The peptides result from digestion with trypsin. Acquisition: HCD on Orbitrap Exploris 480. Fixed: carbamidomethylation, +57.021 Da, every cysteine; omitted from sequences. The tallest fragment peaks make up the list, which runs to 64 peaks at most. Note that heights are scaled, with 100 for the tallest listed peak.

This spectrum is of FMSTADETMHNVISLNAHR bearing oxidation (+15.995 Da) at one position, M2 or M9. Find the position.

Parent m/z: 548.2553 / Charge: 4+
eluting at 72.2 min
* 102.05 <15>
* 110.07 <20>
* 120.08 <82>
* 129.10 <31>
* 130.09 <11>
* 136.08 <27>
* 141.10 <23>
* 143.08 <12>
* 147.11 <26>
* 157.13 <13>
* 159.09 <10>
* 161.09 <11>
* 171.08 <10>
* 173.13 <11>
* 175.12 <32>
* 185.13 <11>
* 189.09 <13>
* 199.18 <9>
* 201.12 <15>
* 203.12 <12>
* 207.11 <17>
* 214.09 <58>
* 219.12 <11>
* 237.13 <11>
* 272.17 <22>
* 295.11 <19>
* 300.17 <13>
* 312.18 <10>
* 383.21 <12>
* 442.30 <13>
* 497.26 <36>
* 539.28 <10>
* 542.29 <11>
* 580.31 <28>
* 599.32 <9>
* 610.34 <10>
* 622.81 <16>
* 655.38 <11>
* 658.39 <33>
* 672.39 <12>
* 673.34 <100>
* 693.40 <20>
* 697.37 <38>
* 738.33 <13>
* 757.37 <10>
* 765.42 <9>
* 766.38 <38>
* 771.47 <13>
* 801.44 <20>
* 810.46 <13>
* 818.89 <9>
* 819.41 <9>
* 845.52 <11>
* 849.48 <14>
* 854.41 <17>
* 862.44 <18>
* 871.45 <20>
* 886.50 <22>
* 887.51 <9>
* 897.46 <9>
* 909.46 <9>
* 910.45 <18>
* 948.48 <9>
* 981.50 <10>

The site of modification is M2; the peptide is FM[+15.9949]STADETMHNVISLNAHR. Fits M2, not M9: b2 at 295.11, y14^2+ at 818.89 and y15^2+ at 854.41.

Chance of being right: 0.99
Annotation:
| m/z | ion |
|---|---|
| 102.05 | imm(E) |
| 110.07 | imm(H) |
| 120.08 | imm(F) |
| 175.12 | y1 |
| 295.11 | b2 |
| 312.18 | y2 |
| 383.21 | y3 |
| 497.26 | y4 |
| 610.34 | y5 |
| 697.37 | y6 |
| 810.46 | y7 |
| 818.89 | y14^2+ |
| 854.41 | y15^2+ |
Likely interfering peptide: INKGEITDLNQLGVK/3 at m/z 547.98, with y1 147.11, b5 542.29, y6 658.39, y7 771.47, b8 871.45, y8 886.50